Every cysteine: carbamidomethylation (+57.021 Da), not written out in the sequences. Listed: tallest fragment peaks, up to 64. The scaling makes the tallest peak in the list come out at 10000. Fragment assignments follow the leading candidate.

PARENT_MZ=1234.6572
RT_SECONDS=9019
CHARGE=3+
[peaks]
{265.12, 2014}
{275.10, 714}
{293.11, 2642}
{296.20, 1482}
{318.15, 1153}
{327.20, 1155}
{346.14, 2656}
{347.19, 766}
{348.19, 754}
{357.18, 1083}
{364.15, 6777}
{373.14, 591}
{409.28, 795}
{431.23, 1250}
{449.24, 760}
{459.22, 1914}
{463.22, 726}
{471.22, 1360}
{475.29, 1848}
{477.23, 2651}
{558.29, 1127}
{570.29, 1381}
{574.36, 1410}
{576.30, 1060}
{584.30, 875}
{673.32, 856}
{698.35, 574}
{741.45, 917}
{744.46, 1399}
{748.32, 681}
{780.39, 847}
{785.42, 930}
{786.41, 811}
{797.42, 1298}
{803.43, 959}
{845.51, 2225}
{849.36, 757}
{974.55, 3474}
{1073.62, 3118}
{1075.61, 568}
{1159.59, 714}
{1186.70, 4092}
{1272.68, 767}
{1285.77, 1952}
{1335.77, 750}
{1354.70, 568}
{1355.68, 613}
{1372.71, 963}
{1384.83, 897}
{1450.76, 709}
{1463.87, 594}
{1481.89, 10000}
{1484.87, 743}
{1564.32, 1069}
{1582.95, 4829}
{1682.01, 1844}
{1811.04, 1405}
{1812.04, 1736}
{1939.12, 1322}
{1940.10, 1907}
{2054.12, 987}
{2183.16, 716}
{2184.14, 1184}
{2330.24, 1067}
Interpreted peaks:
  347.19 y3 +AEK
  475.29 y4 +K
  574.36 y5 +V
  744.46 y7 +GI
  845.51 y8 +T
  974.55 y9 +E
  1073.62 y10 +V
  1186.70 y11 +L
  1285.77 y12 +V
  1384.83 y13 +V
  1481.89 y14 +P
  741.45 y14²⁺
  1582.95 y15 +T
  1682.01 y16 +V
  1811.04 y17 +E
  1939.12 y19 +GA
  2054.12 y20 +D
  2183.16 y21 +E
  2330.24 y22 +F
  293.11 b2 +EY
  364.15 b3 +A
  477.23 b4 +L
  576.30 b5 +V
  803.43 b7 +NL
  1159.59 b10 +DQL
  1372.71 b12 +NV
  1463.87 y14-H2O
  275.10 b2-H2O
  346.14 b3-H2O
  459.22 b4-H2O
  558.29 b5-H2O
  673.32 b6-NH3
  785.42 b7-H2O
  786.41 b7-NH3
  1354.70 b12-H2O
  1355.68 b12-NH3
  265.12 a2
  449.24 a4
  296.20 internal-PVV
  327.20 internal-LVN
  348.19 internal-YAL
  357.18 internal-LDQ
  373.14 internal-EDGA
  409.28 internal-PVVL
  471.22 internal-NLDQ
  1812.04 y17 iso1
  1940.10 y19 iso1
Proposed peptides:
1. EYALVNLDQLNVFEDGAEVTPVVLVETGIVKAEK (confidence 0.99)
Modified residues: none; Elemental formula: C167H269N39O55; Error: +1.3 ppm; Explained intensity: 85%; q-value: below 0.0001; From protein: Large ribosomal subunit protein uL15 (rplO, Q8DS31); Protein positions: 73-106; Precursor neutral mass: 3700.950 Da; Order taken from the database: E1-Y2, N6-L7, D8-L10, N11-V12, G16-A17, G28-I29, A32-K34

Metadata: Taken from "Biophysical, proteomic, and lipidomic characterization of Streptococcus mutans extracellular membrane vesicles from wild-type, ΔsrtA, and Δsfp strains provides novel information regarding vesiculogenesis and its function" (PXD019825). Organism of origin: Streptococcus mutans serotype C. Sample details: material: cytoplasmic membrane; medium: Terleckyj defined medium; genotype: sfp deletion. Cleaved with trypsin. The instrument was Q Exactive HF.